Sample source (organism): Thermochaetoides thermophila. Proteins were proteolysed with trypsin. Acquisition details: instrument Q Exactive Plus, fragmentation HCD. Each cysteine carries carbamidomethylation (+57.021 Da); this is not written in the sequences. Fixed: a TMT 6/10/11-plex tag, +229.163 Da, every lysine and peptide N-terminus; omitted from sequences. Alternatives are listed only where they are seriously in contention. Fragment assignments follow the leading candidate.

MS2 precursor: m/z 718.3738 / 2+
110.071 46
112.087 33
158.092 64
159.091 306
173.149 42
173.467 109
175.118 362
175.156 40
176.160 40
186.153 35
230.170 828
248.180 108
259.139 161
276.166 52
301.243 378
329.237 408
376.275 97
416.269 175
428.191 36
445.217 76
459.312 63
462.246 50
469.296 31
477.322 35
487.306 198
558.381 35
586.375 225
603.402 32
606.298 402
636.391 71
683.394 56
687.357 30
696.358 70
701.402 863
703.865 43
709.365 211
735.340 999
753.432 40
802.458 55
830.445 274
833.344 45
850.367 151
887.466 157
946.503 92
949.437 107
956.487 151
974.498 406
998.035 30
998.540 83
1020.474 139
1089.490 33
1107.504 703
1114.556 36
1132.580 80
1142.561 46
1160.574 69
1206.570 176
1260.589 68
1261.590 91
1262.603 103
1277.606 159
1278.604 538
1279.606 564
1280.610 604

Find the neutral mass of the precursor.
1434.733 Da, calculated as (m/z − 1.00728) × 2.

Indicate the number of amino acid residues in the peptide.
A total of 11 residues.

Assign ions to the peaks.
* 175.118 = y1
* 276.166 = y2
* 462.246 = y3
* 606.298 = y5
* 735.340 = y6
* 850.367 = y7
* 949.437 = y8
* 1020.474 = y9
* 1107.504 = y10
* 329.237 = b1
* 416.269 = b2
* 487.306 = b3
* 586.375 = b4
* 701.402 = b5
* 830.445 = b6
* 887.466 = b7
* 974.498 = b8
* 1160.574 = b9
* 158.092 = y1-NH3
* 259.139 = y2-NH3
* 445.217 = y3-NH3
* 833.344 = y7-NH3
* 1089.490 = y10-H2O
* 469.296 = b3-H2O
* 683.394 = b5-H2O
* 956.487 = b8-H2O
* 1142.561 = b9-H2O
* 301.243 = a1
* 459.312 = a3
* 558.381 = a4
* 946.503 = a8
* 1132.580 = a9
* 709.365 = parent-H2O 2+
* 112.087 = immonium R-NH3
* 159.091 = immonium W
* 230.170 = tag ion

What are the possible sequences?
1. VSAVDEGSWTR (confidence 0.99)

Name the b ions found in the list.
b1, b2, b3, b4, b5, b6, b7, b8 and b9.

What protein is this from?
Glutamate--tRNA ligase, mitochondrial (CTHT_0026980, G0S6V2, Chaetomium thermophilum), residues 531 to 541.

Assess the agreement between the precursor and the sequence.
Theory gives m/z 718.3726; the error is then +1.7 ppm.

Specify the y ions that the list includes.
y1, y2, y3, y5, y6, y7, y8, y9 and y10.